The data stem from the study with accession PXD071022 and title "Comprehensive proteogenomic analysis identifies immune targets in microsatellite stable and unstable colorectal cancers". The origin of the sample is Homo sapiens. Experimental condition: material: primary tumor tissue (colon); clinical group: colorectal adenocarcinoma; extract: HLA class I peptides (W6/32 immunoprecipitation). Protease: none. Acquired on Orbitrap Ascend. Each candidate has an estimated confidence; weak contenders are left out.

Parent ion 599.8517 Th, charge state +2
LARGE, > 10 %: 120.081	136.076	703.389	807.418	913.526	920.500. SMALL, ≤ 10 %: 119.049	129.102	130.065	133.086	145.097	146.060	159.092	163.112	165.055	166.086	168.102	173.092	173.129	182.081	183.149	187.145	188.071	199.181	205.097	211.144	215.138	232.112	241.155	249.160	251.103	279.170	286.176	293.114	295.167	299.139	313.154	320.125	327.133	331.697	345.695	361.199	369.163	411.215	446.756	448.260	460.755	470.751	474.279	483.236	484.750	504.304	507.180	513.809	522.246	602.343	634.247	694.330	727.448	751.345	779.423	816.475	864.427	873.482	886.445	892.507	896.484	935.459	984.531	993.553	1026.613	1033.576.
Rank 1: TALPLTQLRW 99%
Elemental formula: C56H91N15O14 | Calculated monoisotopic mass: 1197.6870 Da | Share of listed intensity explained: 44% | Bonds covered: 8 of 9 | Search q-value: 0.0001 | Source protein: Cytoplasmic dynein 1 heavy chain 1 (DYNC1H1, Q14204) | Taxon: Homo sapiens | Measured neutral mass: 1197.689 Da | Stretches of unproven order: T1-A2
Annotation: 145.097 (a2), 159.092 (imm. W), 173.092 (b2), 183.149 (int. LP-CO), 187.145 (int. LT-CO), 205.097 (y1), 211.144 (int. LP), 215.138 (int. LT), 286.176 (b3), 361.199 (y2), 448.260 (y7-H2O²⁺), 474.279 (y3), 513.809 (y8²⁺), 602.343 (y4), 703.389 (y5), 816.475 (y6), 913.526 (y7), 1026.613 (y8)